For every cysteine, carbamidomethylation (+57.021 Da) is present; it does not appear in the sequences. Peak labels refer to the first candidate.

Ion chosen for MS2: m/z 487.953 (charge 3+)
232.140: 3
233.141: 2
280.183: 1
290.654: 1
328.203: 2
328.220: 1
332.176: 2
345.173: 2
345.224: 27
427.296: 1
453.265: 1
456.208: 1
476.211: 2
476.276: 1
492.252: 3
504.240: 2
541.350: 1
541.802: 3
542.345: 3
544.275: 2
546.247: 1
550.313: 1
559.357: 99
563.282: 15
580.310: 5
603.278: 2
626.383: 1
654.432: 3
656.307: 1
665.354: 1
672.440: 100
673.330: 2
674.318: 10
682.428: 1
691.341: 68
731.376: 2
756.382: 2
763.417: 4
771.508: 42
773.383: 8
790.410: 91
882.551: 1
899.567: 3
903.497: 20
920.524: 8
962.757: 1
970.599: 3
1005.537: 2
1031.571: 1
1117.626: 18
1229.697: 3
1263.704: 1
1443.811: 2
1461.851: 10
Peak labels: y2 = 232.140 | y3 = 345.224 | y4 = 559.357 | y4²⁺ = 280.183 | y5 = 672.440 | y6 = 771.508 | y7 = 899.567 | y8 = 970.599 | b3 = 345.173 | b5 = 563.282 | b6 = 691.341 | b7 = 790.410 | b8 = 903.497 | b9 = 1117.626 | y4-H2O = 541.350 | y10-NH3 = 1229.697 | b6-H2O = 673.330 | b6-NH3 = 674.318 | b7-NH3 = 773.383 | b9-H2O²⁺ = 550.313 | prec = 1461.851 | EFAQ internal = 476.211
Peptide: SKEFAQVIK[hydroxyisobutyryl]IGR - 0.90
Monoisotopic mass: 1460.8351 Da; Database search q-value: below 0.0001; Source protein: Fumarate hydratase, mitochondrial (Fh, P97807); Protein positions: 219-230; Species: Mus musculus; Observed mass: 1460.837 Da

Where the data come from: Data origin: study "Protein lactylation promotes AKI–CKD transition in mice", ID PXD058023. Sample: Mus musculus. The digestion used trypsin. The peptides were measured on timsTOF Pro. Fragment peaks have been charge-reduced to 1+ wherever their charge could be determined.